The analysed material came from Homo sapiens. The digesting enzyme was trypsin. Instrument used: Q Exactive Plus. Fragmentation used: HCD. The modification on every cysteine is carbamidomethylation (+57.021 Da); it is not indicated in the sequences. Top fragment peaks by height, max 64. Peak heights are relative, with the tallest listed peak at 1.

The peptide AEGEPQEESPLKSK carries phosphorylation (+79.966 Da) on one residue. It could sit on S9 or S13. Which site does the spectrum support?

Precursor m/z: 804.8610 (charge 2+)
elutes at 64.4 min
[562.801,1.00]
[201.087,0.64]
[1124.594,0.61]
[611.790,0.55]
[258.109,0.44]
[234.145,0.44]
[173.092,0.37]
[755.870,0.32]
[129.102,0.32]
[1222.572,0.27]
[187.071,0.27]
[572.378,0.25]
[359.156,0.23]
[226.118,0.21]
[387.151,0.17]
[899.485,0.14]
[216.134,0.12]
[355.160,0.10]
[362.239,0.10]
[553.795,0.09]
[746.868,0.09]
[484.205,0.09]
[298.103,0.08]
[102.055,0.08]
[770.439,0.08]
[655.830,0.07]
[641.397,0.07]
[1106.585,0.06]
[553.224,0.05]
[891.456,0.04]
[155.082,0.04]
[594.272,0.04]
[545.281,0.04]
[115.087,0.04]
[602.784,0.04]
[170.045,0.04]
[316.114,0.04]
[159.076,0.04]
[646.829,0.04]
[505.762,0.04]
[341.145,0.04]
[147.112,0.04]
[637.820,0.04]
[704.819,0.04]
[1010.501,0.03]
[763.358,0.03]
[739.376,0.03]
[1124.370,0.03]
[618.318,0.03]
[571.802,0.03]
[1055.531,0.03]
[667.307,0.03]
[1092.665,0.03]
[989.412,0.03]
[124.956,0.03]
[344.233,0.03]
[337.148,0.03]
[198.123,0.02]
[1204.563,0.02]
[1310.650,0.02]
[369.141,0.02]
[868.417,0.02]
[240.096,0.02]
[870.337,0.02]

AEGEPQEES(+79.97)PLKSK, modified at S9. The fragment evidence, y2 at 234.145, y3 at 362.239 and y5 at 572.378, agrees with S9 but not with S13.

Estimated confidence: firm, 99%
Interpreted peaks: 102.055 (immonium E), 129.102 (y1-H2O), 147.112 (y1), 159.076 (internal EG-CO), 173.092 (a2), 187.071 (internal EG), 198.123 (internal PQ-CO), 201.087 (b2), 216.134 (y2-H2O), 226.118 (internal PQ), 234.145 (y2), 240.096 (b3-H2O), 258.109 (b3), 298.103 (internal EGE-H2O), 316.114 (internal EGE), 337.148 (internal EPQ-H2O), 344.233 (y3-H2O), 355.160 (internal EPQ), 359.156 (a4), 362.239 (y3), 369.141 (b4-H2O), 387.151 (b4), 484.205 (b5), 562.801 (y10-H3PO4++), 572.378 (y5), 602.784 (y10-H2O++), 611.790 (y10++), 641.397 (y6-H3PO4), 655.830 (y12-H3PO4++), 667.307 (y11-H2O++), 704.819 (y12++), 739.376 (y6), 755.870 (parent-H3PO4++), 770.439 (y7-H3PO4), 868.417 (y7), 899.485 (y8-H3PO4), 1124.594 (y10-H3PO4), 1204.563 (y10-H2O), 1222.572 (y10), 1310.650 (y12-H3PO4)